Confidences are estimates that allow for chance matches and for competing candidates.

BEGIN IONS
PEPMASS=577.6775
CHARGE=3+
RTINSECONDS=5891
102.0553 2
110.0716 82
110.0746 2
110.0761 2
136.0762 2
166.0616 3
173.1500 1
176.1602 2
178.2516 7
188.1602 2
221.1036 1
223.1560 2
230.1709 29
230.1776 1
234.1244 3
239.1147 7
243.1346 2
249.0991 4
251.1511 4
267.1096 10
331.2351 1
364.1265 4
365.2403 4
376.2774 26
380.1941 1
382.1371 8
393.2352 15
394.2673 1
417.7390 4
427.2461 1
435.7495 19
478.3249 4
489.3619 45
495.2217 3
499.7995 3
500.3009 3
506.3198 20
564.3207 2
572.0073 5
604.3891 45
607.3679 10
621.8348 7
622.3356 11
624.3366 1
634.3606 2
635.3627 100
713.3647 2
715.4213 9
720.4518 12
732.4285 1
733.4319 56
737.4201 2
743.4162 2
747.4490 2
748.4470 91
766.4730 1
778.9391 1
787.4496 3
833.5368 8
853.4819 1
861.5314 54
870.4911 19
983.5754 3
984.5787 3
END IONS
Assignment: (+229.16)-YLELLHEDLK(+229.16)
Match probability: 99%
Not ruled out: none
Mods: a TMT 6/10/11-plex tag on the N-terminus and a TMT 6/10/11-plex tag on K10
Formula: C75[13C]8H133N15[15N]2O22
Error: +5.0 ppm
Backbone bonds with an ion: 9 of 9
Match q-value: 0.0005
Protein match: Small ribosomal subunit protein uS3 (rpsC, B8G1X2)
Location: 28-37
Protein's organism: Desulfitobacterium hafniense
Neutral mass: 1730.011 Da
Peptide ends: one end was not made by the enzyme
Interpreted peaks: b3 635.36 | b4 748.45 | imm. H 110.07 | y4 733.43 | b5 861.53 | y2 489.36 | y3 604.39 | intact tag 230.17 | y1 376.28 | b2 506.32 | y5 870.49 | y5(2+) 435.75 | b1 393.24 | a4 720.45 | internal HE 267.11 | a3 607.37 | y4-18 715.42 | a5 833.54 | internal HED 382.14 | internal HE-28 239.11 | b8(2+) 621.83 | p-17(3+) 572.01 | a1 365.24 | internal HED-18 364.13 | a2 478.32 | internal LH 251.15 | internal HE-18 249.10 | b6(2+) iso1 500.30 | y6 iso1 984.58 | y6 983.58 | internal LHED 495.22 | b6(2+) 499.80 | b7(2+) 564.32 | internal LE 243.13 | imm. E 102.06 | imm. Y 136.08 | internal LH-28 223.16 | internal LHE 380.19

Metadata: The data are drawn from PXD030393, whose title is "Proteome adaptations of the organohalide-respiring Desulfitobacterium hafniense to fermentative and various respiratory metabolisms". Organism: Desulfitobacterium hafniense DCB-2. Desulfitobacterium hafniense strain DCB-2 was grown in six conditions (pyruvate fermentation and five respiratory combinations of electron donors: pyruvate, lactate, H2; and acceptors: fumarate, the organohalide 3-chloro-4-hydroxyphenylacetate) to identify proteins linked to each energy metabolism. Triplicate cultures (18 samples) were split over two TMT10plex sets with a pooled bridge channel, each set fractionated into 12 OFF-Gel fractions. Conditions of this sample: strain: DCB-2; material: cells; extract: OFF-Gel peptide fraction; fraction: 03. Digest: trypsin. MS instrument: Orbitrap Fusion Lumos | fragmentation: HCD.